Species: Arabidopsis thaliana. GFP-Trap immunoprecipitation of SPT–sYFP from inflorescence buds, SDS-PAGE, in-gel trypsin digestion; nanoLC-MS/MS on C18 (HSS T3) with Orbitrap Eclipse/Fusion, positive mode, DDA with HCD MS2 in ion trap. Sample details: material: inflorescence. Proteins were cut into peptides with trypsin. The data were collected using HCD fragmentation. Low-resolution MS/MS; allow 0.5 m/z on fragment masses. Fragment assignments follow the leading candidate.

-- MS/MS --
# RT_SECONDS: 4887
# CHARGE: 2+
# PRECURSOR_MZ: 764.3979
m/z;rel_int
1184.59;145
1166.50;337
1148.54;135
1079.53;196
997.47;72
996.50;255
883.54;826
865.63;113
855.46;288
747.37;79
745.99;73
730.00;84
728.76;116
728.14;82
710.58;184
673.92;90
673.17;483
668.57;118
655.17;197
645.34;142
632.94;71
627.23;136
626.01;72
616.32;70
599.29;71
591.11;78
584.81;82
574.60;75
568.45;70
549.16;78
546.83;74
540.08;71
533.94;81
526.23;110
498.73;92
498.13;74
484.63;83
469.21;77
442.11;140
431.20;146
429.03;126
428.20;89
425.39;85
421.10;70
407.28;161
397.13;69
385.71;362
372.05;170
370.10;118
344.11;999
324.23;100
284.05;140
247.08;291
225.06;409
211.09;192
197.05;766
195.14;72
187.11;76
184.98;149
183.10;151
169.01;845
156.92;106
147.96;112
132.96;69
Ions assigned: y1 = 147.96, y2 = 247.08, y4 = 431.20, y6 = 645.34, y8 = 855.46, b2 = 225.06, b3 = 372.05, b4 = 429.03, b5 = 526.23, b6 = 673.17, b7(2+) = 385.71, b8 = 883.54, b9 = 996.50, b9(2+) = 498.73, b11 = 1184.59, y6-18 = 627.23, b10-18 = 1079.53, b11-18 = 1166.50, a2 = 197.05, a5 = 498.13, y3 or a3 = 344.11, b9 iso1 = 997.47
Putative IDs:
* SHFGPFPLLTSPVE [99%]
Formula: C73H106N16O20; Calculated mass: 1526.7769 Da; Intensity explained: 57%; Measured neutral mass: 1526.781 Da; Termini: one end was not made by the enzyme; Residues whose order the peaks leave open: S1-H2